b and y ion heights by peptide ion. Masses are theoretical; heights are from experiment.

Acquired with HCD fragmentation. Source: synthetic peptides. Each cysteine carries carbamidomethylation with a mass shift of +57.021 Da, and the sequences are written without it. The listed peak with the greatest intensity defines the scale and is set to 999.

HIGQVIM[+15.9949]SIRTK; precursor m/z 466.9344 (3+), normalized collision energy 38
147.113 200 y1+
218.619 20 b4++
248.160 50 y2+
251.150 539 b2+
308.172 130 b3+
376.210 30 y6++
404.262 100 y3+
436.230 999 b4+
517.346 120 y4+
535.299 769 b5+
604.378 599 y5+
648.383 110 b6+
751.413 360 y6+
864.497 70 y7+

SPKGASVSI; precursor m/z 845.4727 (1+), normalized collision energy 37
185.092 769 b2+
219.134 240 y2+
313.187 480 b3+
370.208 819 b4+
441.246 999 b5+
528.278 829 b6+
627.346 589 b7+
661.388 240 y7+
714.378 170 b8+
758.441 110 y8+

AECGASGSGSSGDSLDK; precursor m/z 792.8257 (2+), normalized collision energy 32
147.113 90 y1+
201.087 210 b2+
262.140 170 y2+
361.118 190 b3+
375.224 100 y3+
418.139 90 b4+
462.256 310 y4+
489.176 100 b5+
576.208 30 b6+
577.283 40 y5+
634.304 180 y6+
692.786 150 y15++
721.336 180 y7+
808.368 100 y8+
865.390 380 y9+
952.422 310 y10+
1009.443 749 y11+
1096.475 999 y12+
1167.512 180 y13+
1224.534 410 y14+
1384.564 120 y15+